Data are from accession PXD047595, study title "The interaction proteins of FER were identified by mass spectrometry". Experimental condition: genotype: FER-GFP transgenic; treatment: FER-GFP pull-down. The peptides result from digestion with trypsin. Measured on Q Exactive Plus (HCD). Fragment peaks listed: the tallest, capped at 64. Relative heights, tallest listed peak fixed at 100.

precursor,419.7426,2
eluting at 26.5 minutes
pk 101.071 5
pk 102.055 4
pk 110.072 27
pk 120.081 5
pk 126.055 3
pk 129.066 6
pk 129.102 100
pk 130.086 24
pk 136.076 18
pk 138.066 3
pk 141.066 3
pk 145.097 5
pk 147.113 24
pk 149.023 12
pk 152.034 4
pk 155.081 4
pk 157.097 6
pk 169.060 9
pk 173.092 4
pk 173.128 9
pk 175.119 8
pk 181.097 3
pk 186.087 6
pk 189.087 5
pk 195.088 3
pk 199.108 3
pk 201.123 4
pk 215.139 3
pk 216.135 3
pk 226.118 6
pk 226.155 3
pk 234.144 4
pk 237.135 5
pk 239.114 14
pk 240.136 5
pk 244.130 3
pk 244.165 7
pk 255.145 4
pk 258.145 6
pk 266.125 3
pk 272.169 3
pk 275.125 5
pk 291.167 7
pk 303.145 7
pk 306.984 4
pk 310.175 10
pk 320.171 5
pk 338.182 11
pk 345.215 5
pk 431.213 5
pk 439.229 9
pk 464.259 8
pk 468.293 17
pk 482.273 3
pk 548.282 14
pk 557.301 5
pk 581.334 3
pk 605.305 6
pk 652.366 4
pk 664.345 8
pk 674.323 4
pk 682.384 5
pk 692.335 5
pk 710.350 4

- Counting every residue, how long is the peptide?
  It contains 8 residues.

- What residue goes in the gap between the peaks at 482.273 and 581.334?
  The gap is 99.061, which matches valine (V), residue mass 99.068.

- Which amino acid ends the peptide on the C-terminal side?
  Lysine (K)

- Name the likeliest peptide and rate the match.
  GVTVHTPK (almost certain, 99%)

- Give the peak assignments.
  H immonium at 110.07, a2+ at 129.10, y1-NH3+ at 130.09, y1+ at 147.11, b2+ at 157.10, internal-VT-CO at 173.13, internal-TP-H2O at 181.10, internal-TP at 199.11, internal-VT at 201.12, y2-H2O+ at 226.16, internal-VH at 237.14, internal-HT at 239.11, b3-H2O+ at 240.14, y2+ at 244.17, b3+ at 258.15, internal-TVH-H2O at 320.17, internal-TVH at 338.18, y3+ at 345.22, internal-TVHT at 439.23, y4-H2O+ at 464.26, y4+ at 482.27, y5+ at 581.33, y6+ at 682.38

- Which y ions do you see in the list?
  y1, y2, y3, y4, y5 and y6.